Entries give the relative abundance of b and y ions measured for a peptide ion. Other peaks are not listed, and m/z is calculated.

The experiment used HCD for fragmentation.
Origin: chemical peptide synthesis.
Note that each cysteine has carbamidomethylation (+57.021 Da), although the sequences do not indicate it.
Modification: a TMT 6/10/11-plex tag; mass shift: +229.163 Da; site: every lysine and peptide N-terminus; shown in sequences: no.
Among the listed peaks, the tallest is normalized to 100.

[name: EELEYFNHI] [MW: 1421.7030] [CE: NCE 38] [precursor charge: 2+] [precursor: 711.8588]
# Product m/z|RelativeIntensity|Annotation
269.16|64|y2
359.21|17|b1
383.20|11|y3
488.26|35|b2
530.27|3|y4
601.34|29|b3
646.31|6|b8 2+
693.34|2|y5
730.38|100|b4
893.45|66|b5
1040.51|29|b6
1154.56|33|b7

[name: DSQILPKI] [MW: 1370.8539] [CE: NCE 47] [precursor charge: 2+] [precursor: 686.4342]
# Product m/z|RelativeIntensity|Annotation
345.20|37|b1
432.23|31|b2
489.36|8|y2
560.29|100|b3
586.41|49|y3
673.37|34|b4
699.50|7|y4
786.46|11|b5

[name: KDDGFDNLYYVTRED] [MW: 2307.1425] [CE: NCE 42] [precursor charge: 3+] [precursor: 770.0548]
# Product m/z|RelativeIntensity|Annotation
134.04|3|y1
263.09|2|y2
294.22|6|b1 2+
351.73|46|b2 2+
409.24|100|b3 2+
419.19|8|y3
437.76|13|b4 2+
511.29|9|b5 2+
520.24|11|y4
568.80|79|b6 2+
587.43|4|b1
619.30|12|y5
625.82|74|b7 2+
682.37|19|b8 2+
702.46|4|b2
763.90|5|b9 2+
782.37|17|y6
817.48|6|b3
874.50|2|b4
945.43|14|y7
1058.52|6|y8
1136.60|3|b6
1172.56|13|y9
1250.64|4|b7
1287.59|2|y10
1491.68|4|y12

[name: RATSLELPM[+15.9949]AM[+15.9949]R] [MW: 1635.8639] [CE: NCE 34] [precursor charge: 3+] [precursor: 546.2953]
# Product m/z|RelativeIntensity|Annotation
175.12|13|y1
193.64|2|b1 2+
229.16|1|b2 2+
279.68|3|b3 2+
319.14|18|y5 2+
323.20|8|b4 2+
375.69|2|y6 2+
379.74|9|b5 2+
393.19|3|y3
444.26|100|b6 2+
500.80|74|b7 2+
549.33|7|b8 2+
622.85|9|b9 2+
637.28|14|y5
645.39|2|b4
658.37|4|b10 2+
750.36|2|y6
758.47|2|b5
887.51|15|b6
1000.60|6|b7

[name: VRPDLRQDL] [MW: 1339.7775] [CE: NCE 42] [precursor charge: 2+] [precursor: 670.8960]
# Product m/z|RelativeIntensity|Annotation
132.10|7|y1
247.13|5|y2
329.24|18|b1
349.21|42|b4 2+
483.81|20|b6 2+
485.34|18|b2
531.29|59|y4
547.84|7|b7 2+
605.35|38|b8 2+
644.37|99|y5
697.42|100|b4
810.50|8|b5
856.45|13|y7

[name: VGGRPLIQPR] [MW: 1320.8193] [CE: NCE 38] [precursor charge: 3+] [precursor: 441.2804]
# Product m/z|RelativeIntensity|Annotation
175.12|36|y1
272.17|37|y2
300.19|63|b4 2+
329.24|25|b1
348.72|4|b5 2+
362.23|14|y6 2+
386.26|17|b2
400.23|27|y3
405.26|47|b6 2+
440.28|3|y7 2+
443.28|36|b3
461.81|31|b7 2+
468.79|3|y8 2+
497.30|22|y9 2+
513.31|62|y4
525.83|38|b8 2+
599.38|2|b4
626.40|27|y5
723.45|100|y6
809.52|1|b6
922.60|2|b7

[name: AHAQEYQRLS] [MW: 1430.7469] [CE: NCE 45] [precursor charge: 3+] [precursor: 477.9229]
# Product m/z|RelativeIntensity|Annotation
106.05|1|y1
110.07|58|H immonium
219.13|5|y2
219.64|52|b2 2+
255.16|4|b3 2+
301.21|100|b1
319.18|11|b4 2+
333.68|1|y5 2+
375.24|9|y3
383.71|4|b5 2+
438.27|90|b2
503.29|12|y4
509.30|26|b3
637.36|3|b4
666.36|17|y5
766.40|2|b5
795.40|10|y6
923.46|3|y7
994.50|3|y8

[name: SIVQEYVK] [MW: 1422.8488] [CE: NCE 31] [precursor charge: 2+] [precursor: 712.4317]
# Product m/z|RelativeIntensity|Annotation
317.20|32|b1
376.28|100|y1
430.29|55|b2
475.34|15|y2
529.35|55|b3
638.41|43|y3
657.41|38|b4
767.45|44|y4
786.46|38|b5
895.51|41|y5
949.52|34|b6
994.58|45|y6
1048.59|41|b7
1107.66|29|y7

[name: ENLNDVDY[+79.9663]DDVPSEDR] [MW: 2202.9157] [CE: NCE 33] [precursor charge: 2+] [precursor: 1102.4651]
# Product m/z|RelativeIntensity|Annotation
175.12|42|y1
290.15|22|y2
359.21|25|b1
419.19|5|y3
473.26|20|b2
506.22|4|y4
586.34|13|b3
603.27|64|y5
700.38|13|b4
702.34|100|y6
815.41|52|b5
817.37|29|y7
914.48|14|b6
932.40|5|y8
1029.51|33|b7
1175.43|19|y9
1272.53|4|b8
1290.45|6|y10
1387.56|12|b9
1389.52|14|y11
1502.59|38|b10
1504.55|6|y12
1601.66|18|b11
1618.59|4|y13
1731.67|2|y14
1845.72|2|y15

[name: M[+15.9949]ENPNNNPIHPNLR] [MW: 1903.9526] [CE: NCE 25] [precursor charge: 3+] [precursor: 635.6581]
# Product m/z|RelativeIntensity|Annotation
175.12|16|y1
318.68|37|y5 2+
423.75|59|y7 2+
480.77|18|y8 2+
499.30|100|y4
506.25|8|b2
537.79|16|y9 2+
620.29|67|b3
643.34|14|y11 2+
703.84|42|b10 2+
749.44|13|y6
831.39|19|b5
846.49|91|y7
945.43|10|b6
960.54|9|y8
1059.47|28|b7
1074.58|5|y9
1269.61|8|b9

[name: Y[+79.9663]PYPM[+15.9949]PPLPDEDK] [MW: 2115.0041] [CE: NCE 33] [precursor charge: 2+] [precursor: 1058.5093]
# Product m/z|RelativeIntensity|Annotation
376.28|61|y1
473.20|100|b1
491.30|11|y2
570.31|25|y8 2+
620.35|26|y3
692.35|12|y10 2+
733.32|55|b3
735.37|7|y4
822.41|7|y12 2+
830.37|5|b4
832.42|54|y5
977.40|21|b5
1042.56|11|y7
1139.61|84|y8
1284.59|8|b8
1383.70|18|y10
1496.67|5|b10
1643.82|13|y12

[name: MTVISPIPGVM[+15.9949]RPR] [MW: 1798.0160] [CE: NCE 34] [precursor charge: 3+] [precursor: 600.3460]
# Product m/z|RelativeIntensity|Annotation
175.12|35|y1
272.17|20|y2
361.21|15|b1
414.73|100|y7 2+
462.26|15|b2
519.80|15|y9 2+
561.33|75|b3
575.31|5|y4
674.41|55|b4
719.91|5|y13 2+
731.40|10|y6
761.44|100|b5
828.45|55|y7
971.58|30|b7

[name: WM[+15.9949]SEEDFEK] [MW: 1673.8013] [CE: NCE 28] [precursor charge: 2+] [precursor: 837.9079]
# Product m/z|RelativeIntensity|Annotation
376.28|54|y1
416.25|47|b1
505.32|13|y2
563.28|16|b2
650.32|4|b3
652.39|100|y3
767.41|21|y4
779.36|13|b4
896.46|15|y5
908.40|7|b5
1023.43|37|b6
1025.50|8|y6
1112.53|15|y7
1259.57|7|y8
1299.54|7|b8

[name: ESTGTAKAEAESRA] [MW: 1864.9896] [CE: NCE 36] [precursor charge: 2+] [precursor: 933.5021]
# Product m/z|RelativeIntensity|Annotation
246.16|10|y2
333.19|100|y3
359.21|57|b1
446.24|25|b2
462.23|10|y4
533.27|57|y5
547.29|17|b3
604.31|13|b4
660.36|11|y11 2+
662.31|13|y6
667.37|14|b9 2+
705.36|16|b5
710.88|8|y12 2+
733.35|16|y7
754.40|58|y13 2+
767.41|18|b11 2+
776.40|10|b6
888.98|68|b13 2+
1133.66|13|b7
1161.64|9|y9
1319.71|16|y11
1333.74|23|b9
1420.76|14|y12
1507.79|33|y13
1533.82|26|b11